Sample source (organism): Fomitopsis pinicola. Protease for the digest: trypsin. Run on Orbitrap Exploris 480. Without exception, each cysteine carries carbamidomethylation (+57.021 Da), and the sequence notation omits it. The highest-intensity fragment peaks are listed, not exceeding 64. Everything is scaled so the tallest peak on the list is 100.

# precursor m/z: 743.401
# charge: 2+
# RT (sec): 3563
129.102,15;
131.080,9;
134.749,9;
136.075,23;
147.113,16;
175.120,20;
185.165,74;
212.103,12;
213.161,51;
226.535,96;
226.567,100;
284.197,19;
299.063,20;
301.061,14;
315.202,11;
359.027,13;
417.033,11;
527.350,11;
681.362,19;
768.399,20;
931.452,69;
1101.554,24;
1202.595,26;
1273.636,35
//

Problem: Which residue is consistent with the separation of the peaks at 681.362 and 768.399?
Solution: It works out to 87.037, which fits serine (S) (residue mass 87.032).

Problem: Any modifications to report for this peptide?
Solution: No, none.

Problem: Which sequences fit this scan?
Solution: VIATGIYSTFQSAK, probability 99%

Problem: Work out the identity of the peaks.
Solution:
129.102: y(1)-18
136.075: imm(Y)
147.113: y(1)
185.165: a(2)
213.161: b(2)
284.197: b(3)
681.362: y(6)
768.399: y(7)
931.452: y(8)
1101.554: y(10)
1202.595: y(11)
1273.636: y(12)

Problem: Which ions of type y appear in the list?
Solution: y1, y6, y7, y8, y10, y11 and y12.

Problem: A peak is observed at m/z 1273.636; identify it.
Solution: Identity of m/z 1273.636: y(12) - the last 12 residues (ATGIYSTFQSAK), charge 1+.

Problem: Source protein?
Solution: DNA replication licensing factor MCM5 (DAEQUDRAFT_753584, A0A165UH13, Daedalea quercina), residues 272 to 285; it is shared, with other genes numbering 1.